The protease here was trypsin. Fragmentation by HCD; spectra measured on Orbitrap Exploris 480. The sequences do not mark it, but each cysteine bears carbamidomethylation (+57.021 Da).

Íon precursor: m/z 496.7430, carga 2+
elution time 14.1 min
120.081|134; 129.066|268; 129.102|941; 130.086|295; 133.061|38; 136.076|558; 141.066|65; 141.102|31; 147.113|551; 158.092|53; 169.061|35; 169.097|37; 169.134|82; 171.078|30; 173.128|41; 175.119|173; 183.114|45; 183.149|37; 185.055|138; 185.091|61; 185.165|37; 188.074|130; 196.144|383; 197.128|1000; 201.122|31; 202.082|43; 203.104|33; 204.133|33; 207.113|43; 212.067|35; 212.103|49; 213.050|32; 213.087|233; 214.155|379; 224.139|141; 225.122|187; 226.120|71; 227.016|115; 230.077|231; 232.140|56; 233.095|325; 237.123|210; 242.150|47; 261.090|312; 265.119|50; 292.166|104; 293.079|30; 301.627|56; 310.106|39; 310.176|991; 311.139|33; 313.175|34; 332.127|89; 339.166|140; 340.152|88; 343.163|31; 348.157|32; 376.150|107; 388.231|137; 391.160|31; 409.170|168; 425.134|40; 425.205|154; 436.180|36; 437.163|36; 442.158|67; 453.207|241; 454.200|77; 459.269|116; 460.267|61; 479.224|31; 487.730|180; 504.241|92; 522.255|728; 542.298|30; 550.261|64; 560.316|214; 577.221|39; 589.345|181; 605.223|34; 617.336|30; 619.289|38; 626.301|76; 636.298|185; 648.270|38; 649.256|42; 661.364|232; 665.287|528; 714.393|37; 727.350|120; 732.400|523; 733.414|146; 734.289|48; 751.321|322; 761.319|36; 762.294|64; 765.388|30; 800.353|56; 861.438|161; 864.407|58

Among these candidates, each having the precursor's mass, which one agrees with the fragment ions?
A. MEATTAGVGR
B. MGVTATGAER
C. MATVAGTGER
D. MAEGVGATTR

A, i.e. MEATTAGVGR.

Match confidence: firm, 99%
Identified fragments: 158.092 y1-NH3, 175.119 y1, 232.140 y2, 233.095 a2, 261.090 b2, 332.127 b3, 388.231 y4, 459.269 y5, 560.316 y6, 661.364 y7, 714.393 y8-H2O, 732.400 y8, 800.353 b9-H2O, 861.438 y9
Probably mixed in: QIDNPDYK (2+, m/z 496.74): 147.113 y1, 242.150 b2, 310.176 y2, 425.205 y3, 522.255 y4, 636.298 y5, 751.321 y6, 864.407 y7